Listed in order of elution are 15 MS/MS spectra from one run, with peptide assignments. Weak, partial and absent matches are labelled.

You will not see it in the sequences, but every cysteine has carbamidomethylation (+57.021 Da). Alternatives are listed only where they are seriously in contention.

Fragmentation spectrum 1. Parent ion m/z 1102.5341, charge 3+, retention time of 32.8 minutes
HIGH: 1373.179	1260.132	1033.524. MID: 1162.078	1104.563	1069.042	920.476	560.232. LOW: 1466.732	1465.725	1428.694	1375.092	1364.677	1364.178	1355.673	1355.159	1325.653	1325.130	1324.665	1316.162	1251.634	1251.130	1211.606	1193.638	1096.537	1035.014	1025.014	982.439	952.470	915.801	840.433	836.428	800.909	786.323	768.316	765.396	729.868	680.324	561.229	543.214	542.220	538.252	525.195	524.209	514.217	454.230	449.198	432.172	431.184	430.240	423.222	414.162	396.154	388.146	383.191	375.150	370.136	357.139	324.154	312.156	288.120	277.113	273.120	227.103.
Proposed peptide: TADSGQPEPVDAAPEPAAAASGSTGGAAGGGRLPASR picked at isotope +1
Confidence: 90%
Identified fragments: y31++ 1373.179 | y29++ 1260.132 | y24++ 1033.524 | y26++ 1104.563 | y27++ 1162.078 | y25++ 1069.042 | y22++ 920.476 | b6 560.232 | b6-H2O 542.220 | b3 288.120 | int. PE 227.103 | y31-NH3++ 1364.677 | b6-NH3 543.214 | int. PVDAA 454.230 | int. DSGQ 388.146 | int. PVD 312.156 | y28++ 1211.606 | b8 786.323 | int. SGQ 273.120 | y30++ 1324.665 | b4 375.150 | b5 432.172 | b5-H2O 414.162 | y29-NH3++ 1251.634 | y31-H2O++ 1364.178 | int. PEPV 423.222 | y18++ 765.396 | int. PEPVD 538.252 | y30-NH3++ 1316.162 | y19++ 800.909 | y32-NH3++ 1428.694 | y17++ 729.868 | y4 430.240 | y20++ 836.428 | int. PVDA 383.191 | y33++ 1465.725 | b8-H2O 768.316 | y24-NH3++ 1025.014 | int. PEP 324.154 | b4-H2O 357.139 | parent-NH3+++ 1096.537 | y29-H2O++ 1251.130 | b10 982.439

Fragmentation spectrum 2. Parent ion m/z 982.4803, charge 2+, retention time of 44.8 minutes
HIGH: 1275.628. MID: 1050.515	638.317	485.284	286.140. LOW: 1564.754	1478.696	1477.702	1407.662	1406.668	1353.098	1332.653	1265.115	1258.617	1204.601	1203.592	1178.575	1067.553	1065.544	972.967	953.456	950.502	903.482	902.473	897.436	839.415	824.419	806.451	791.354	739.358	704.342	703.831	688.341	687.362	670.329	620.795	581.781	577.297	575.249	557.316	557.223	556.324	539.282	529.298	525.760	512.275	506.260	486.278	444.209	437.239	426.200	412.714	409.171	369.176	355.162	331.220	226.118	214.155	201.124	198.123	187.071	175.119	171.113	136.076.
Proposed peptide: GLDLSAMPQPEHMAPAAAR picked at isotope +1
Confidence: 99%
Identified fragments: y12 1275.628 | y10 1050.515 | y12++ 638.317 | y5 485.284 | b3 286.140 | y10++ 525.760 | y13 isotope 1407.662 | y13 1406.668 | y6 556.324 | y8 824.419 | int. PQ 226.118 | b14 1478.696 | y7 687.362 | y15 1564.754 | y1 175.119 | y14 1477.702 | b7 688.341 | y13++ 703.831 | b6-H2O 539.282 | y12-NH3 1258.617 | y11 1178.575 | b7-H2O 670.329 | b2 171.113 | parent-H2O++ 972.967 | y14++ 739.358 | y16++ 839.415 | int. LS 201.124 | int. QPE 355.162 | y9 953.456 | int. PQ-CO 198.123

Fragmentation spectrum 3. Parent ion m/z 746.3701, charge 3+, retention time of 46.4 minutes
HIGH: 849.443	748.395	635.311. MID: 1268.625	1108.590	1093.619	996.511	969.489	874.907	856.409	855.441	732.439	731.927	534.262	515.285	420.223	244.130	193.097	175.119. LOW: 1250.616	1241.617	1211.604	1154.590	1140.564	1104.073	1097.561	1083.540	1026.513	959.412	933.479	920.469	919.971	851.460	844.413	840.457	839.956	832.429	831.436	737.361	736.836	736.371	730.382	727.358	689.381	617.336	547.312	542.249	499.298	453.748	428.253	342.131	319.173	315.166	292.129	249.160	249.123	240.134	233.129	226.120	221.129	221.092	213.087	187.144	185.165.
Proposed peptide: AN[+0.9840]KISPDELGGGTFTLTNTGSR
Confidence: 98%
Identified fragments: y6 635.311 | y8 849.443 | y7 748.395 | y9 996.511 | y5 534.262 | b8 856.409 | y1 175.119 | y13 1268.625 | y4 420.223 | int. N[+0.9840]K 244.130 | b5 515.285 | b9 969.489 | int. PDE 342.131 | b4 428.253 | y13-H2O 1250.616 | b7 727.358 | b13 1241.617 | y8-H2O 831.436 | y12 1211.604 | int. TF-CO 221.129 | y3 319.173 | y7-H2O 730.382 | b3 315.166 | b12 1140.564 | int. TF 249.123 | int. PD 213.087 | b10 1026.513 | b11 1083.540 | y11 1154.590 | y8-NH3 832.429 | y10 1097.561 | b15-H2O++ 736.371

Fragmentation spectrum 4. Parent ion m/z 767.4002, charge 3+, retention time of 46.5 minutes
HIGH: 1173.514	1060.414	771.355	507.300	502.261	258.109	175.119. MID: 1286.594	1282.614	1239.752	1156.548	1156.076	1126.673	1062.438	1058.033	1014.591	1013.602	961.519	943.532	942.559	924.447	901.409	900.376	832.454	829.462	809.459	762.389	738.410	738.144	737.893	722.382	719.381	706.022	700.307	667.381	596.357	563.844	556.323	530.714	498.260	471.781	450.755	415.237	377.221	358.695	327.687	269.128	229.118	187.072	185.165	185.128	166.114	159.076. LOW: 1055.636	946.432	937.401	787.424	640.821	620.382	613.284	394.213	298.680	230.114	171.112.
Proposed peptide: IAPHRPDLLLLCEASDWHR picked at isotope +1
Confidence: 99%
Identified fragments: y8 1060.414 | y1 175.119 | y6 771.355 | y9 1173.514 | b9++ 507.300 | y17++ 1058.033 | y3 498.260 | b10++ 563.844 | b9 1013.602 | y5 700.307 | b10 1126.673 | b8++ 450.755 | int. AS 159.076 | y8++ 530.714 | b2 185.128 | b11 1239.752 | int. DL 229.118 | y10 1286.594 | b7++ 394.213 | b7 787.424 | y4 613.284 | b11++ 620.382

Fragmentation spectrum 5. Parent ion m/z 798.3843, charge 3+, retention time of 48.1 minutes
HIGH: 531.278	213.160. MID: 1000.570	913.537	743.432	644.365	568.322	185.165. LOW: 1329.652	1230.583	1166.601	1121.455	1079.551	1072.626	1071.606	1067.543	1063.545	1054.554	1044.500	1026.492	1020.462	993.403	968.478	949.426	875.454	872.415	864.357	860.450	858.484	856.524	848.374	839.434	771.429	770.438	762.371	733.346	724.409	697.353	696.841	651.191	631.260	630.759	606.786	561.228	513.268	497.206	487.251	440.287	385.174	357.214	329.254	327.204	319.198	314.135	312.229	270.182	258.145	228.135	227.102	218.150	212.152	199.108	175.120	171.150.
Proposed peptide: IVVQPSDAEQTTASGIVIPDTAK and an iron(III) ion in place of three protons (+52.911 Da), position not fixed by the fragments
Confidence: 90%
Identified fragments: y5 531.278 | b2 213.160 | a2 185.165 | y7 743.432 | y6 644.365 | y10 1000.570 | y9 913.537 | int. VQ 228.135 | y11 1071.606 | y3 319.198 | b3 312.229 | y5-H2O 513.268 | int. PDT 314.135 | b4 440.287 | int. SGI 258.145 | int. VVQ 327.204 | int. SGIV 357.214 | int. PDTA 385.174 | y2 218.150 | int. GIV 270.182

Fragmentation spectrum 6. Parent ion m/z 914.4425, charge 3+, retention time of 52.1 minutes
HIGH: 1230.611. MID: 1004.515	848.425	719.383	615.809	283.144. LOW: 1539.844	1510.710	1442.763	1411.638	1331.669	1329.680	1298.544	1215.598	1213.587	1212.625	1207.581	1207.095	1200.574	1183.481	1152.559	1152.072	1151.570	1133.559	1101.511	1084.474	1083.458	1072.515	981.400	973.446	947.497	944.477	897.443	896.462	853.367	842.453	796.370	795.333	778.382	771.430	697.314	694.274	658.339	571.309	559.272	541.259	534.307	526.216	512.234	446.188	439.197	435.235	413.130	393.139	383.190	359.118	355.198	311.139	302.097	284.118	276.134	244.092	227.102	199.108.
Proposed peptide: YFQDDALSDDKLVPEGVEGQVPYR picked at isotope +1
Confidence: 99%
Identified fragments: y11 1230.611 | a2 283.144 | y9 1004.515 | y7 848.425 | y11++ 615.809 | y6 719.383 | y3 435.235 | b13 1510.710 | y12 1329.680 | y10 1133.559 | b12 1411.638 | int. PE 227.102 | b2 311.139 | int. PE-CO 199.108 | y21++ isotope 1152.072 | y8 947.497 | y13 1442.763 | int. VPEG 383.190 | int. SDDK 446.188 | y4 534.307 | int. FQ 276.134 | b3 439.197 | y17++ 944.477 | y22++ 1215.598 | b7 853.367 | int. DDA 302.097 | b11 1298.544 | int. QD 244.092 | int. PEGVE 512.234 | y21++ 1151.570 | y11-NH3 1213.587 | b12-H2O++ 697.314 | int. QDD 359.118

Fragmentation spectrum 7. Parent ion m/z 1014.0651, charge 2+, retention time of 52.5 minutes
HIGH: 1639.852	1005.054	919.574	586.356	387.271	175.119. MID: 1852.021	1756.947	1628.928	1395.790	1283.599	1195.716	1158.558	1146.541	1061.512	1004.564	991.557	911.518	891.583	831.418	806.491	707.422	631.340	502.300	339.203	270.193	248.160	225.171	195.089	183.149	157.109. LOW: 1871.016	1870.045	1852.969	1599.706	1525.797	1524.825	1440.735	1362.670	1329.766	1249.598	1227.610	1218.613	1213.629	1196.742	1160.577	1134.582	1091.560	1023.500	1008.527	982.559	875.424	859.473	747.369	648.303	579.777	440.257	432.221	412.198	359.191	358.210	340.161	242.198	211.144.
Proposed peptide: RIPVVVLTTSEAEEDVLR picked at isotope +1
Confidence: 99%
Identified fragments: parent-NH3++ 1005.054 | y3 387.271 | y1 175.119 | b15 1639.852 | y16 1756.947 | parent-H2O++ 1004.564 | y7 831.418 | y5 631.340 | y4 502.300 | b2 270.193 | b11 1195.716 | int. IP-CO 183.149 | b17 1852.021 | y1-H2O 157.109 | b13 1395.790 | b14 1524.825 | y17-NH3 1852.969 | a2 242.198 | y17 1870.045 | int. IP 211.144 | y12 1362.670 | y11 1249.598

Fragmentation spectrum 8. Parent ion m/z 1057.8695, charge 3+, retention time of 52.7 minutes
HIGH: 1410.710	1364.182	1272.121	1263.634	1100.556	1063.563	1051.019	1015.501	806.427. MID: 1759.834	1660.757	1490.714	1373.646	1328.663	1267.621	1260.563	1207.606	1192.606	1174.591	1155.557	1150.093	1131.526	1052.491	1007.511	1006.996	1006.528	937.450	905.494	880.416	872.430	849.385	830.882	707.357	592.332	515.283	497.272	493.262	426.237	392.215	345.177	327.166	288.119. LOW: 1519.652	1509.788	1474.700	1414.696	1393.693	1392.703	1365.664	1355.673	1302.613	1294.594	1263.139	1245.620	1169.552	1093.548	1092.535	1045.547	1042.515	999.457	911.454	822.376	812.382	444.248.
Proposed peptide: SGVTVAIEDVVAPPNKAEILDDYEQRADR picked at isotope +1
Confidence: 90%
Identified fragments: y17++ 1015.501 | b24++ 1263.634 | y22++ 1272.121 | y19++ 1100.556 | y18++ 1051.019 | y24++ 1364.182 | y23++ 1328.663 | y21++ 1207.606 | y20++ 1150.093 | b4-H2O 327.166 | b6-H2O 497.272 | b5-H2O 426.237 | b6 515.283 | y17-NH3++ 1006.996 | b4 345.177 | y7 937.450 | b9 872.430 | y24-NH3++ 1355.673 | b5 444.248 | y18-NH3++ 1042.515

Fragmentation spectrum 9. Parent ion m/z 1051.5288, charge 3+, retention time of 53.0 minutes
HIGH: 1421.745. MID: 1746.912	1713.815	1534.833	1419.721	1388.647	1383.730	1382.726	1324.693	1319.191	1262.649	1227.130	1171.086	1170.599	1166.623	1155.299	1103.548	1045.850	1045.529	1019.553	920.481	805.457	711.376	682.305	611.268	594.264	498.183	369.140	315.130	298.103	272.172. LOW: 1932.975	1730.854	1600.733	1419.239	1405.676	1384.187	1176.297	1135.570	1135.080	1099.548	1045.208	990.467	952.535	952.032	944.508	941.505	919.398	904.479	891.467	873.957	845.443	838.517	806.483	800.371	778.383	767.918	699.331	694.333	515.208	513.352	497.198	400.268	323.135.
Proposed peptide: QGEAEIAIAAGHAGEPDLPGTFVDYELKPR picked at isotope +1
Confidence: 99%
Identified fragments: y12 1421.745 | y12++ 711.376 | y15 1746.912 | y6 805.457 | y24++ 1262.649 | b5-NH3 498.183 | y7 920.481 | y22++ 1170.599 | y8 1019.553 | y2 272.172 | y13 1534.833 | parent-NH3+++ 1045.529 | b4-NH3 369.140 | b3 315.130 | y23++ 1227.130 | y11 1324.693 | b15-NH3 1388.647 | b18-NH3 1713.815 | y25++ 1319.191 | b3-NH3 298.103 | b6-NH3 611.268 | y9 1166.623 | b7-NH3 682.305 | b17-NH3 1600.733 | b15 1405.676 | y4 513.352 | y17 1932.975 | b18 1730.854 | b15-H2O++ 694.333 | b17-H2O++ 800.371 | b5 515.208 | y15++ 873.957 | b7 699.331 | y13++ 767.918 | y20++ 1099.548 | b5-H2O 497.198 | y27++ 1419.239 | y3 400.268 | y21++ 1135.080

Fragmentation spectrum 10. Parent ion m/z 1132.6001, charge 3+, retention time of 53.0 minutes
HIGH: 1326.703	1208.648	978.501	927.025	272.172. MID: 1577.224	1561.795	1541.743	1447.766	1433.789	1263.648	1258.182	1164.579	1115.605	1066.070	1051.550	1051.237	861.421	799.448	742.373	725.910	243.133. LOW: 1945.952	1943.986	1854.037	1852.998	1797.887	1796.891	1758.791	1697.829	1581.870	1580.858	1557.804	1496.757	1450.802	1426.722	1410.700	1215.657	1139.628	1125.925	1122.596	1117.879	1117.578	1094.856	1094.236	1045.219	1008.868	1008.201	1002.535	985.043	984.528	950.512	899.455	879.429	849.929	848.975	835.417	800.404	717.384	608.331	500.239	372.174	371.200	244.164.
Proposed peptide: IEEQGGKHVWVYDGVVFPTIGLNAVAGREPR picked at isotope +2
Confidence: 99%
Identified fragments: y18++ 927.025 | y22++ 1208.648 | y2 272.172 | y24++ 1326.703 | b9 978.501 | b8-H2O 861.421 | y23++ 1258.182 | y14++ 725.910 | y20++ 1066.070 | b13 1541.743 | y21++ 1115.605 | y15++ 799.448 | b11 1263.648 | y14-NH3 1433.789 | b2 243.133 | y27++ 1447.766 | b29++ 1561.795 | b7 742.373 | b10 1164.579 | b17 1943.986 | parent-H2O+++ 1125.925 | y19++ 984.528 | y15-NH3 isotope 1581.870 | y14 1450.802 | a9 950.512 | y11-NH3 1122.596 | y16++ 848.975 | b27-NH3++ 1410.700 | b16 isotope 1797.887 | b4 500.239 | y15-NH3 1580.858 | y11 1139.628 | b12 1426.722 | b15 1697.829 | b16 1796.891 | y30+++ 1094.236 | b8 879.429 | y28+++ 1008.201 | b3 372.174 | y14-NH3++ 717.384

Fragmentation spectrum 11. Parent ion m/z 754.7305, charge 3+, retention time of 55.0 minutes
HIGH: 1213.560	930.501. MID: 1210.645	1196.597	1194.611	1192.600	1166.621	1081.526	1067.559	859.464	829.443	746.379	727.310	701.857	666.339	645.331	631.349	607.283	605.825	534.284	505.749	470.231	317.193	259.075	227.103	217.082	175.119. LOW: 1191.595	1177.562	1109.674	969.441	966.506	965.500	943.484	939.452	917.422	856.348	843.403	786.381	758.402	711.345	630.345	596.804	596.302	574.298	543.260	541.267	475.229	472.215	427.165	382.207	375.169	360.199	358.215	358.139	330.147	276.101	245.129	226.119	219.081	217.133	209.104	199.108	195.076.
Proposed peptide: AERDPAAVEAALHALTAAADAAR picked at isotope +1
Confidence: 99%
Identified fragments: y10 930.501 | y9 859.464 | b12 1194.611 | y8 746.379 | y11 1067.559 | b14++ 701.857 | b13++ 666.339 | b11 1081.526 | y3 317.193 | y11++ 534.284 | a12 1166.621 | y7 645.331 | b10++ 505.749 | b9++ 470.231 | y1 175.119 | b9 939.452 | b11++ 541.267 | b4 472.215 | y6 574.298 | b7 711.345 | b15++ 758.402

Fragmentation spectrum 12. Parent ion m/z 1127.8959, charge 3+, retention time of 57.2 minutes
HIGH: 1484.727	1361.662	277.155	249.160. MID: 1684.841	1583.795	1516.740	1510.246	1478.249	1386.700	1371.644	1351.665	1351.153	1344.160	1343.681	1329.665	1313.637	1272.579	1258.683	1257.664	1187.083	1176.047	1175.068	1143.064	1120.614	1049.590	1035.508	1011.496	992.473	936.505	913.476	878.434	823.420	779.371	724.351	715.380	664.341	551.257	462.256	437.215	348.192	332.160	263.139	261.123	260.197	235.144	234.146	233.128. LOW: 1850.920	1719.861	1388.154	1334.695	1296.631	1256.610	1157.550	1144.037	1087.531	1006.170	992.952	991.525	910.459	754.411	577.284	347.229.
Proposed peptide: YIAPYAGSAIAQHWMYNGQHALIVFDDLSK picked at isotope +2
Confidence: 99%
Identified fragments: a2 249.160 | b2 277.155 | y7 823.420 | y24++ isotope 1351.665 | y27+++ 1011.496 | y6 724.351 | y10 1120.614 | int. APY 332.160 | y27++ 1516.740 | int. PY-CO 233.128 | y9 1049.590 | y8 936.505 | int. PY 261.123 | b13 1343.681 | y4 462.256 | y24++ 1351.153 | y20++ 1187.083 | y2 234.146 | b3 348.192 | y23-H2O++ 1313.637 | y18++ 1087.531 | y3 347.229 | y5 577.284 | y16 1850.920 | y15 1719.861

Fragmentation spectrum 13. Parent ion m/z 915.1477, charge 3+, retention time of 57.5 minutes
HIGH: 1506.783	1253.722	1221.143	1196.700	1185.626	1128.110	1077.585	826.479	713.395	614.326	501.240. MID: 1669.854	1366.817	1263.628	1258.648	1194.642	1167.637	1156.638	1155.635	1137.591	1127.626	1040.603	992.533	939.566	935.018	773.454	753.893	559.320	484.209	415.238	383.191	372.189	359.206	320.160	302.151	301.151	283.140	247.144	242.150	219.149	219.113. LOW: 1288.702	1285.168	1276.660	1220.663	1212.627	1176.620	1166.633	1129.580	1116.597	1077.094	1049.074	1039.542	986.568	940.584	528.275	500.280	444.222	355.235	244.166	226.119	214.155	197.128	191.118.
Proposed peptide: ATQADTGIDTLRN[+0.9840]EVDTLIVIPNDR picked at isotope +2
Confidence: 90%
Identified fragments: y6 713.395 | y7 826.479 | y4 501.240 | y22++ 1221.143 | y21++ 1185.626 | y20++ 1128.110 | y19++ 1077.585 | y5 614.326 | y17++ 992.533 | b3-H2O 283.140 | y16++ 935.018 | y9 1040.603 | b3 301.151 | y10 isotope 1156.638 | y10 1155.635 | b4 372.189 | y8 939.566 | y4-NH3 484.209 | y18++ 1049.074 | y23-NH3++ 1276.660 | y23++ 1285.168 | y22-NH3++ 1212.627 | y21-H2O++ 1176.620

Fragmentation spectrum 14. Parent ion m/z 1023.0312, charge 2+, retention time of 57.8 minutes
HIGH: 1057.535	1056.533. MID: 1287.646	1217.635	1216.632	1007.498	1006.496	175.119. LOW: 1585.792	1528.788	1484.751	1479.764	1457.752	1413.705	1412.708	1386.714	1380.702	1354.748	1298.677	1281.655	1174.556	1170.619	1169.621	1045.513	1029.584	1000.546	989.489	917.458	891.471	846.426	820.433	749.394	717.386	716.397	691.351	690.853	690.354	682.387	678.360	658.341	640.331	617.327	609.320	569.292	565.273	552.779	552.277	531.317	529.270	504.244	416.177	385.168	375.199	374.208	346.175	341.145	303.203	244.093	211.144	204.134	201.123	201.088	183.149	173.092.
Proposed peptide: AETTLAAVLEQAEADEVVGK picked at isotope +1
Confidence: 99%
Identified fragments: y12 1287.646 | y11 1174.556 | y7 717.386 | y2 204.134 | y13 1386.714 | y14 1457.752 | y9 917.458 | y3 303.203 | y8 846.426 | b14-H2O 1380.702 | a2 173.092 | y15 1528.788 | b7-H2O 640.331 | b4-H2O 385.168 | b6-H2O 569.292 | b7 658.341 | y5 531.317 | b2 201.088 | y10 1045.513

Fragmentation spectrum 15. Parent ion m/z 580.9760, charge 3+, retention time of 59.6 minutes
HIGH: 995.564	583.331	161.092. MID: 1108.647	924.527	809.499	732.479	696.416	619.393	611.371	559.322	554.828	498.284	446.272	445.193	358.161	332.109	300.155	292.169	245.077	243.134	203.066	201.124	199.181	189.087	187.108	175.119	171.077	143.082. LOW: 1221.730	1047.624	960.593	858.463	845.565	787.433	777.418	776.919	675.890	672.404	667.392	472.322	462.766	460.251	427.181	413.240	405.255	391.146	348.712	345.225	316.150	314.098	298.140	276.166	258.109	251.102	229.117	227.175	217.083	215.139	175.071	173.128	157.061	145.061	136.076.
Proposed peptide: unassigned

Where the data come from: Material from Frankia alni ACN14a was analysed. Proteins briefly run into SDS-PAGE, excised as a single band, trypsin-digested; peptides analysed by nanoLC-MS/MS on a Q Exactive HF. The sample: strain: ACN14a. The proteins were cleaved with trypsin.